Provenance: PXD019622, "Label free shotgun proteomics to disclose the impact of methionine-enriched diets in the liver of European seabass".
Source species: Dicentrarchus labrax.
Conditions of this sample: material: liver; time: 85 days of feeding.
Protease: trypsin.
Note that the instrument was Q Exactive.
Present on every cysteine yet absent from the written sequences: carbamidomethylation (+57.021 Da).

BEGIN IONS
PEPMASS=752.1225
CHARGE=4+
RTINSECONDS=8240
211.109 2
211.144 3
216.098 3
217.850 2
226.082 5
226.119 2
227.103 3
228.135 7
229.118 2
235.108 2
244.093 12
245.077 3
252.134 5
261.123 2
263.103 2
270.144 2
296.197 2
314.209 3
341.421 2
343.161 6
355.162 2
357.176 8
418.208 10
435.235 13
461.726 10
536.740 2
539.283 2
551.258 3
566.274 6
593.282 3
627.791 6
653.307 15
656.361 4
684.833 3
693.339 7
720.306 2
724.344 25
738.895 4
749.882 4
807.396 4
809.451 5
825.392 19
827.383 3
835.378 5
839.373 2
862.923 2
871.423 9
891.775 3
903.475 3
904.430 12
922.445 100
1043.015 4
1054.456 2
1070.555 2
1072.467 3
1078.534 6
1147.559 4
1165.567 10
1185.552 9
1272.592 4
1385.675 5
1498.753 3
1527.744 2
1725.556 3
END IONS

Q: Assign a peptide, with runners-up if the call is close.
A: GKEHAADESFLSLLNEVSGVPTASMPYR
Estimated confidence: very high, 99%

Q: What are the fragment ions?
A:
mz,ion
211.11,int. EV-H2O
216.10,int. NE-CO
226.08,int. NE-H2O
228.14,int. LN
229.12,int. EV
235.11,int. SF
244.09,int. NE
245.08,int. DE
252.13,int. PTA-H2O
261.12,int. PY
270.14,int. PTA
296.20,int. LSL-H2O
314.21,int. LSL
343.16,int. NEV
357.18,int. LNE
418.21,y3-NH3
435.24,y3
461.73,y8 2+
536.74,b10 2+
566.27,y4
593.28,b11 2+
627.79,b12-H2O 2+
653.31,y5
693.34,b13 2+
724.34,y6
749.88,b14 2+
825.39,y7
871.42,b16 2+
904.43,y8-H2O
922.45,y8
1054.46,b10-H2O
1072.47,b10
1078.53,y10
1147.56,y11-H2O
1165.57,y11
1185.55,b11
1272.59,b12
1385.68,b13
1498.75,b14